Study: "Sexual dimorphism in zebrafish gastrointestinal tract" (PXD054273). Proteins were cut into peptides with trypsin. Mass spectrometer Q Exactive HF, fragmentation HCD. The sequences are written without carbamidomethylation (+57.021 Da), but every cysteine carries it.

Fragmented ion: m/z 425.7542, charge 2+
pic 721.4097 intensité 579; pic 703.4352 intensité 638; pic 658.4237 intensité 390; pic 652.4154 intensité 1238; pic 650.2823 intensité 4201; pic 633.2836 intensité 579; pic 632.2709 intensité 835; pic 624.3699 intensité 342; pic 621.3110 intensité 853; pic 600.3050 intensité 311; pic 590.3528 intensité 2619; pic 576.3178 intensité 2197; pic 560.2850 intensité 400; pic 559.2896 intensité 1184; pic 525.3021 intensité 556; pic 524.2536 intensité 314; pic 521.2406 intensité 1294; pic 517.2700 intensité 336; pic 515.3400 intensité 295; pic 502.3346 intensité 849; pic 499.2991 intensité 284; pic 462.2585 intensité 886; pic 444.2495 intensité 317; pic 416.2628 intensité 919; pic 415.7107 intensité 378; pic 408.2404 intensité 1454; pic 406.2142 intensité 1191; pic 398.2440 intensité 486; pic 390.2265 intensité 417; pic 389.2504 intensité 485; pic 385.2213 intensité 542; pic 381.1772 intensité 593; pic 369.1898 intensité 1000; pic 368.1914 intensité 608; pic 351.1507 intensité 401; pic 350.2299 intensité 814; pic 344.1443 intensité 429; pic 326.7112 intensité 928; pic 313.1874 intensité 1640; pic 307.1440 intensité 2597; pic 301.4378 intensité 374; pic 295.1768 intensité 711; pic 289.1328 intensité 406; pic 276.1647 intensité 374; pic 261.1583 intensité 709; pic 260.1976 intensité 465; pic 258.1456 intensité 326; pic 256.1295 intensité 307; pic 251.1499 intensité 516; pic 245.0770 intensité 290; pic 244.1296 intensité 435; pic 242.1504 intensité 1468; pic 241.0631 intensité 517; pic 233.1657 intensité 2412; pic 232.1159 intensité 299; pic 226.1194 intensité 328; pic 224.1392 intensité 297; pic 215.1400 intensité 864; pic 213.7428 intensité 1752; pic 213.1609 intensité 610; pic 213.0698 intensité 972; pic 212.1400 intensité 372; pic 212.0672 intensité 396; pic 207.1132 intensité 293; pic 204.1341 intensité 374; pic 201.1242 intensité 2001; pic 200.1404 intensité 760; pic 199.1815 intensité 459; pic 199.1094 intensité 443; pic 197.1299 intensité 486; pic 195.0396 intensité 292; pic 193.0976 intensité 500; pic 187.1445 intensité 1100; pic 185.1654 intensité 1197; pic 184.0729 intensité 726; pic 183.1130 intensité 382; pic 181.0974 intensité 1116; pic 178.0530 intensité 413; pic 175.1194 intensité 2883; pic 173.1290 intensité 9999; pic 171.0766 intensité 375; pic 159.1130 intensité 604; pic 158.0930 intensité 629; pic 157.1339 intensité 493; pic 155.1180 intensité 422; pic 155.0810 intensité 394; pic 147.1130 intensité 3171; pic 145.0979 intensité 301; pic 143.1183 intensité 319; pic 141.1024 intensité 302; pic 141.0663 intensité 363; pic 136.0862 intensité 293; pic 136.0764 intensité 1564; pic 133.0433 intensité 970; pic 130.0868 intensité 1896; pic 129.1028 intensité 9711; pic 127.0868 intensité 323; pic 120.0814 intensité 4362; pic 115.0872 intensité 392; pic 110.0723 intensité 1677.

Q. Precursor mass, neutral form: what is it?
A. 849.494 Da, where the mass equals 2 times (m/z − 1.00728).

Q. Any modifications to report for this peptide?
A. Negative.

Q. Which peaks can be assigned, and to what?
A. 129.1028 y1-H2O, 120.0814 immonium F, 147.1130 y1, 590.3528 y5, 233.1657 a2, 130.0868 y1-NH3, 462.2585 y4, 261.1583 b2, 703.4352 y6, 389.2504 b3, 260.1976 y2, 244.1296 b4-NH3++, 444.2495 y4-H2O

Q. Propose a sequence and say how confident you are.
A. FIKDSLK (secure)

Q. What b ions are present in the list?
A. b2 and b3.

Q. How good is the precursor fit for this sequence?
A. Expected m/z 425.7553; deviation -2.5 ppm.